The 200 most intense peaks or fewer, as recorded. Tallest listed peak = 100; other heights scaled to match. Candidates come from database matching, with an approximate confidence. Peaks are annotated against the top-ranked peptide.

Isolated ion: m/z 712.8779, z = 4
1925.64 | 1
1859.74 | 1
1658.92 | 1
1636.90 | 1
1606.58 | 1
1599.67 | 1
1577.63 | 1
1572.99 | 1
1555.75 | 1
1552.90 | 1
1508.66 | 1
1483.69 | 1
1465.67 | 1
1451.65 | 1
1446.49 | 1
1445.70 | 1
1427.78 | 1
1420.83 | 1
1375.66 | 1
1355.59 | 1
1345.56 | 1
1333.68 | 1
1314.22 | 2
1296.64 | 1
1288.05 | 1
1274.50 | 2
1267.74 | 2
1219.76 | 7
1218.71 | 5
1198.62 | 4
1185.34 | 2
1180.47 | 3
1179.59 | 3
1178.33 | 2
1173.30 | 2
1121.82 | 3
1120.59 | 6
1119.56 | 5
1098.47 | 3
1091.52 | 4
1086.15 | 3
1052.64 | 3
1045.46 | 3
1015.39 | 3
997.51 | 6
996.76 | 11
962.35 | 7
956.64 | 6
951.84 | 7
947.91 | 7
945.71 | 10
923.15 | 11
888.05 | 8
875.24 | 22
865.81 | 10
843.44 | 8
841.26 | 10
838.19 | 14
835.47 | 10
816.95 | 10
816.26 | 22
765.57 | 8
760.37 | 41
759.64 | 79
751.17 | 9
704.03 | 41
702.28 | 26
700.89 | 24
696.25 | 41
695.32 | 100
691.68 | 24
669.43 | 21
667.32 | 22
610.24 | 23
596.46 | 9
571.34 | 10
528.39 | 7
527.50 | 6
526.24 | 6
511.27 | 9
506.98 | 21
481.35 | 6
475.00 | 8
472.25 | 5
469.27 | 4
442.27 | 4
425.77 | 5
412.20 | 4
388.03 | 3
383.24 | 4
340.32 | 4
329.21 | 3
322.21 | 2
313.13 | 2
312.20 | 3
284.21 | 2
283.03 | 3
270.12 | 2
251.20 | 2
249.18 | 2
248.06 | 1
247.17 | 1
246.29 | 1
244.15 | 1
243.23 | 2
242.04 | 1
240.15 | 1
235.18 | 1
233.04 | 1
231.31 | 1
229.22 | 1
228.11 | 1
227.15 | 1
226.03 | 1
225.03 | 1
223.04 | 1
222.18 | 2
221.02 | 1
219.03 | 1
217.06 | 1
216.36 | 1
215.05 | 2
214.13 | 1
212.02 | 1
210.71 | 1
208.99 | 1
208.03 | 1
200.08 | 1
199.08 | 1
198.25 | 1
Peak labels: y3 at 383.24, y4 at 511.27, y12^2 at 759.64, y13^2 at 816.26, y14^2 at 865.81, y15^2 at 923.15, y16^2 at 996.76, y22^3 at 875.24, b3 at 340.32, b10 at 1119.56, b11 at 1218.71, y6-NH3 at 695.32, y12-NH3^2 at 751.17, b3-H2O at 322.21, a3 at 312.20, a5 at 528.39, y8^2 or y12^3 at 506.98, y14-H2O^3 or y9-H2O^2 at 571.34, y6-NH3 iso1 at 696.25
Plausible peptides:
1) LILSETSIFDVLPNFFYHSNQVVR(+10.01) (confidence 0.98)
PTMs: a heavy SILAC label on R24 | Molecular formula: C127[13C]6H200N28[15N]4O37 | Explained intensity: 43% | Precursor neutral mass: 2847.482 Da

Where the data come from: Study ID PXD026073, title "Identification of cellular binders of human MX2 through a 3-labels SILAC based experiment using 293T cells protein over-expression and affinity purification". The biological material was derived from Homo sapiens. Conditions of this sample: strain: 293T; material: cell lysate; extract: streptavidin affinity purification. The peptides come from proteins digested with trypsin. Instrument for these spectra: LTQ Orbitrap Velos. Fragment tolerance: 0.5 m/z.